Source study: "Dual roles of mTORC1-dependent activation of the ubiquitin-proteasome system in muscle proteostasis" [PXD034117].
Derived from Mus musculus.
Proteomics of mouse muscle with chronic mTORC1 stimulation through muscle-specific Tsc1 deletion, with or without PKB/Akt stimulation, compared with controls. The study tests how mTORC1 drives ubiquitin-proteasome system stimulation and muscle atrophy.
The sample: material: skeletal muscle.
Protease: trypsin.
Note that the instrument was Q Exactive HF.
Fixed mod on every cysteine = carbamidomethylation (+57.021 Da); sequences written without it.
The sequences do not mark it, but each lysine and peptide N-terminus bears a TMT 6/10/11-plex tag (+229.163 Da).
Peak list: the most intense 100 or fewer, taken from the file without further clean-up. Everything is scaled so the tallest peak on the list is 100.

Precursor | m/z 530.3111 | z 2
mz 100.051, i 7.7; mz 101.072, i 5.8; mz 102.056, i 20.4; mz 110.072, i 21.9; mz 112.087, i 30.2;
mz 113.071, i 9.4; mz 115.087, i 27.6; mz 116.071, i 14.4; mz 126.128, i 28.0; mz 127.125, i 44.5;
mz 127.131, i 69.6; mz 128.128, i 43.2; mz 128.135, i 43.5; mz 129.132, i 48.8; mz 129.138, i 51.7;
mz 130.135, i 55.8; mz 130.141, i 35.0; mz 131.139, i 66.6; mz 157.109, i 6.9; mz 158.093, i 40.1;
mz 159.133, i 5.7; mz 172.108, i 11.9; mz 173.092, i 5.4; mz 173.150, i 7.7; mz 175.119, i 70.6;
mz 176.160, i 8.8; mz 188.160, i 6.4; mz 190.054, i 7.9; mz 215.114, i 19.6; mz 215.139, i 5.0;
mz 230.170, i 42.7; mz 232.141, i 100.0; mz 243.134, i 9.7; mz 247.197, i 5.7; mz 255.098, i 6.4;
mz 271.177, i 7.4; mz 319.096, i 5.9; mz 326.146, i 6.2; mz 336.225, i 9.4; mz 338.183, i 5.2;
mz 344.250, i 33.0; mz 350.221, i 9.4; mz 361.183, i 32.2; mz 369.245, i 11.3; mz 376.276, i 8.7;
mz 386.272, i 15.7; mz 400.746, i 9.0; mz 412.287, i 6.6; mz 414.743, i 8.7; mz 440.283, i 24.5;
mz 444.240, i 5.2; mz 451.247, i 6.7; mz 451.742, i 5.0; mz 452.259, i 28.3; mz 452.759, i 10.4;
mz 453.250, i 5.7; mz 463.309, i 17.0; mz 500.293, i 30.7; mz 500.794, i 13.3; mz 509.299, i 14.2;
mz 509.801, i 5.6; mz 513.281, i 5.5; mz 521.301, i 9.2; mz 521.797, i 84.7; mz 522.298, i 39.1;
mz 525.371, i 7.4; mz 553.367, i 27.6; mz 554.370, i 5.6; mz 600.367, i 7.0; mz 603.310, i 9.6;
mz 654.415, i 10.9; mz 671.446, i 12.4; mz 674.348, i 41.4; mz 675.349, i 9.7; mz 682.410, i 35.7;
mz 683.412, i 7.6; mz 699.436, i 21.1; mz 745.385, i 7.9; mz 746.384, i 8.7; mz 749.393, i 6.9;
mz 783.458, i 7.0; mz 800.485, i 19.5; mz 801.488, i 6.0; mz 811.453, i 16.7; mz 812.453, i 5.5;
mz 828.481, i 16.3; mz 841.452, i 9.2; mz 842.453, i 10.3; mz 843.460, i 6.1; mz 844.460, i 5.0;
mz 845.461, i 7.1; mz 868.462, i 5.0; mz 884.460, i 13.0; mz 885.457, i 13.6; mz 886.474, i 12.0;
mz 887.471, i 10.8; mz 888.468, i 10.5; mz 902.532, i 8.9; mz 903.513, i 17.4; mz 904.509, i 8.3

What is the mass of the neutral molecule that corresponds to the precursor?
1058.608 Da; that is (m/z − 1.00728) times 2.

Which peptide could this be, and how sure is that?
RALEEGR, probability 95%

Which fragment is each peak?
E immonium 102.056; R-NH3 immonium 112.087; tag reporter 126.128; tag reporter 127.125; tag reporter 127.131; tag reporter 128.128; tag reporter 128.135; tag reporter 129.132; tag reporter 129.138; tag reporter 130.135; tag reporter 130.141; tag reporter 131.139; y1-H2O 157.109; y1-NH3 158.093; y1 175.119; y2-NH3 215.114; int(LE-CO) 215.139; tag ion 230.170; y2 232.141; int(LE) 243.134; b4 2+ 350.221; y3 361.183; b1 386.272; b5 2+ 414.743; b2-NH3 440.283; precursor-H2O 2+ 521.301; precursor-NH3 2+ 521.797; precursor-NH3 2+ M+1 522.298; b3-NH3 553.367; b3-NH3 M+1 554.370; y5 603.310; y6 674.348; y6 M+1 675.349; b4-NH3 682.410; b4-NH3 M+1 683.412; b4 699.436; a5 800.485; a5 M+1 801.488; b5-NH3 811.453; b5-NH3 M+1 812.453; b5 828.481

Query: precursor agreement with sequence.
The m/z should be 530.3090 in theory, so the error is +3.9 ppm.

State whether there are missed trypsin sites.
1: after R1.

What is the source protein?
Branched-chain-amino-acid aminotransferase, mitochondrial (Bcat2, O35855), residues 326 to 332; it is shared, with other genes numbering 1.